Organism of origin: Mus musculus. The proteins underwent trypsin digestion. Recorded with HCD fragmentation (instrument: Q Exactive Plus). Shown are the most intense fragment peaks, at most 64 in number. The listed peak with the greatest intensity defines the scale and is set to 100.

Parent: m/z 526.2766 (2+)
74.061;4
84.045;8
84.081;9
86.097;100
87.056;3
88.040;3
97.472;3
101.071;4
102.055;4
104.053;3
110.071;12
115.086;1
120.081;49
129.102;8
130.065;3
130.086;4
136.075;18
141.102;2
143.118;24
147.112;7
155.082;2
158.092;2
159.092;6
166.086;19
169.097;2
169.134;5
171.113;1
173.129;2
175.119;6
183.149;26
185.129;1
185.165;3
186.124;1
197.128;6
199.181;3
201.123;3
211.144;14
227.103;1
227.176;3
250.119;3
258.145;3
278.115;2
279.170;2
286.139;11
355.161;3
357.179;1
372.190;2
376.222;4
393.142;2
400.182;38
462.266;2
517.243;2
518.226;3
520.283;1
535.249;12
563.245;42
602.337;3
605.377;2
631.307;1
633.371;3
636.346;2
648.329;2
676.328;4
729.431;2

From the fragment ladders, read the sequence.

The precursor m/z of 526.2766 at charge 2+ translates to a neutral mass of 1050.539 Da.

y ladder, read from the C-terminal end, beginning with water plus a proton (19.018):
y1 166.086: +147.068 = F
y2 279.170: +113.084 = L/I
y3 376.222: +97.052 = P
The whole peptide (MH+) lies 675.32 above the last y ion, matching a gap, not read here

b series (read from the N-terminus; start 1.007, a proton):
b1 171.113: +170.106 = L/I with the terminal +57.02
b2 286.139: +115.026 = D
b3 400.182: +114.043 = N
b4 563.245: +163.063 = Y
b5 676.328: +113.083 = L/I
From the last b ion up to MH+ less water: 357.21 = a gap, not read here

The match is (cam)-IDNYIPIF (calculated mass 1050.539 Da). These steps cannot tell L from I.

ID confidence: 90%
Peaks accounted for: y1 = 166.086; y2 = 279.170; y3 = 376.222; b1 = 171.113; b2 = 286.139; b3 = 400.182; b4 = 563.245; b5 = 676.328; a1 = 143.118; a2 = 258.145; a3 = 372.190; a4 = 535.249; a5 = 648.329; IP-CO internal = 183.149; IP internal = 211.144; NY-CO internal = 250.119; NY internal = 278.115; DNY internal = 393.142; Imm-L/I = 86.097; Imm-N = 87.056; Imm-D = 88.040; Imm-F = 120.081; Imm-Y = 136.075